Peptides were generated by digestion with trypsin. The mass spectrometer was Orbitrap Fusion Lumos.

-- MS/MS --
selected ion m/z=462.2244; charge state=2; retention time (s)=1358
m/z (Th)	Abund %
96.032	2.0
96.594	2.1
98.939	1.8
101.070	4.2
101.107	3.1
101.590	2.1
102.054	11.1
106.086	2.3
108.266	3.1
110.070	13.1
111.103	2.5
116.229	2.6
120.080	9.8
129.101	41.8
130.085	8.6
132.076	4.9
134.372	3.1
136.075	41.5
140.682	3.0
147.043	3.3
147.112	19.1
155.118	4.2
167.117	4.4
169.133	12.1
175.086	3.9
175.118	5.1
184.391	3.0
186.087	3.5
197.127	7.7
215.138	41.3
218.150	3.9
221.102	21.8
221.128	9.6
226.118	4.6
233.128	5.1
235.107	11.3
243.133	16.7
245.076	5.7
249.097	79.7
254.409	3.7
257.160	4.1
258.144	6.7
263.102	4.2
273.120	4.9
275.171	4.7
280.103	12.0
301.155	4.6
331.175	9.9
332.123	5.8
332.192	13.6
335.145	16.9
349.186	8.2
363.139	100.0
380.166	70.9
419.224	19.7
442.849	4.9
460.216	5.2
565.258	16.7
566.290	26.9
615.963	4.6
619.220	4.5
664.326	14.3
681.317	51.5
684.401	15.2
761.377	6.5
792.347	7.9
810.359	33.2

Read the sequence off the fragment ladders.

The neutral mass calculated from the precursor m/z 462.2244 and charge 2+ is 922.434 Da.

Stepping through the y ions from the C-terminus, beginning from water plus a proton (19.018):
y1 147.112: +128.094 = K
y2 275.171: +128.059 = Q
y3 332.192: +57.021 = G
y4 419.224: +87.032 = S
y5 566.290: +147.066 = F
y6 681.317: +115.027 = D
y7 810.359: +129.042 = E
Gap from the last y ion to MH+: 113.08 = L/I

Peptide matched to the spectrum: LEDFSGQK, computed mass 922.440 Da. Note that the steps do not separate L from I.

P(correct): 99%
Explained peaks: immonium Q 101.070; immonium K 101.107; immonium E 102.054; immonium F 120.080; y1-18 129.101; y1-17 130.085; y1 147.112; a2 215.138; b2 243.133; y2-18 257.160; y2-17 258.144; internal-SGQ 273.120; y2 275.171; y3 332.192; y4 419.224; y5 566.290; y6 681.317; y7-18 792.347; y7 810.359